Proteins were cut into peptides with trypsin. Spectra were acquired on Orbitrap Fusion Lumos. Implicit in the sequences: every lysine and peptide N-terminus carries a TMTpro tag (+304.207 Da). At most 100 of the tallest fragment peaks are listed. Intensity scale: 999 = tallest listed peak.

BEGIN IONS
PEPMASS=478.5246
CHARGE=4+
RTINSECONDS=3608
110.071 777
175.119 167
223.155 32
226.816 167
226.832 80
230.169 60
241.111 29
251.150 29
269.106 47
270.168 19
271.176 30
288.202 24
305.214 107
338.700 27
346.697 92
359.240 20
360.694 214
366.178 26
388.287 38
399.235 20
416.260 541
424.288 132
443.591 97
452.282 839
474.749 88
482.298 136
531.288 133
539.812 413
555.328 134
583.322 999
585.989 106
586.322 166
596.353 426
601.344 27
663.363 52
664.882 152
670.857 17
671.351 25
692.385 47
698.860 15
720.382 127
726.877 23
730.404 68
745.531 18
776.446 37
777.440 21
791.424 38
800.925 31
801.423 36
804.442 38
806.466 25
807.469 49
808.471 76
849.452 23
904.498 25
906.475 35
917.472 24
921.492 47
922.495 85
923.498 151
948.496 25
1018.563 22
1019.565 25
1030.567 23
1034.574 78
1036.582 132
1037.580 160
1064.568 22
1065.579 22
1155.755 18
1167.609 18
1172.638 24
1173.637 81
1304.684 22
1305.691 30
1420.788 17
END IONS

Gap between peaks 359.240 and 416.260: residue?
Gap 57.020: glycine (G), residue mass 57.021.

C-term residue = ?
R (arginine).

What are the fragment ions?
175.119 (y1), 288.202 (y2), 359.240 (y3), 416.260 (y4), 531.288 (y5), 482.298 (y6 2+), 539.812 (y7 2+), 596.353 (y8 2+), 664.882 (y9 2+), 443.591 (y9 3+), 730.404 (y10 2+), 452.282 (b1), 583.322 (b2), 720.382 (b3), 360.694 (b3 2+), 948.496 (b5), 474.749 (b5 2+), 271.176 (y2-NH3), 399.235 (y4-NH3), 424.288 (a1), 555.328 (a2), 692.385 (a3), 223.155 (int HL-CO), 241.111 (int MH-CO), 251.150 (int HL), 269.106 (int MH), 366.178 (int HLD), 663.363 (int DKD), 776.446 (int LDKD), 110.071 (H immonium), 305.214 (intact tag)

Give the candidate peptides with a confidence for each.
FMHLDKDGAIR
Probability correct: 0.99

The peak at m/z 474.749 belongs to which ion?
m/z 474.749 is assigned as b5 2+, that is, the first 5 residues (FMHLD), charge 2+.

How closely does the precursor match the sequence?
Theoretical m/z = 478.5246, thus error = 0.0 ppm.

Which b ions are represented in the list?
b1, b2, b3 and b5.